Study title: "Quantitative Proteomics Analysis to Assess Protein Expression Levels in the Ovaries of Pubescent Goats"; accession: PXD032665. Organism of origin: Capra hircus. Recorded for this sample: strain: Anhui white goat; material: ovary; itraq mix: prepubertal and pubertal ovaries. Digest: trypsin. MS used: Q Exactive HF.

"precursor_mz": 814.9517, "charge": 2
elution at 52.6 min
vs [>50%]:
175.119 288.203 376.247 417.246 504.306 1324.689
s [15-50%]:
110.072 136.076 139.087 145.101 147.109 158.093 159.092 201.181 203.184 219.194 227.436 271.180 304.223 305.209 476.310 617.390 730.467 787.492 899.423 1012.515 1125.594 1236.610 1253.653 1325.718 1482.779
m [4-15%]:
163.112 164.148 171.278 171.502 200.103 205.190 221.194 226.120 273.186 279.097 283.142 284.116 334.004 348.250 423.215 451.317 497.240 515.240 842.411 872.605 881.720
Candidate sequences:
1) (+304.21)-AQLIGFYDEIR, probability 0.99
Mods: an iTRAQ 8-plex tag on the N-terminus
Chemical formula: C68[13C]7H117N18[15N]O21
Error: +0.7 ppm
Share of listed intensity explained: 65%
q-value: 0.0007
Neutral mass: 1627.889 Da
Fragment matches:
y1: 175.119
y2: 288.203
y3: 417.246
y6: 842.411
y7: 899.423
y8: 1012.515
y9: 1125.594
y10: 1253.653
b1: 376.247
b2: 504.306
b3: 617.390
b4: 730.467
b5: 787.492
y1-17: 158.093
y2-17: 271.180
y4-17: 515.240
y10-17: 1236.610
b9-17: 1324.689
a1: 348.250
a2: 476.310
int(YD): 279.097
imm Y: 136.076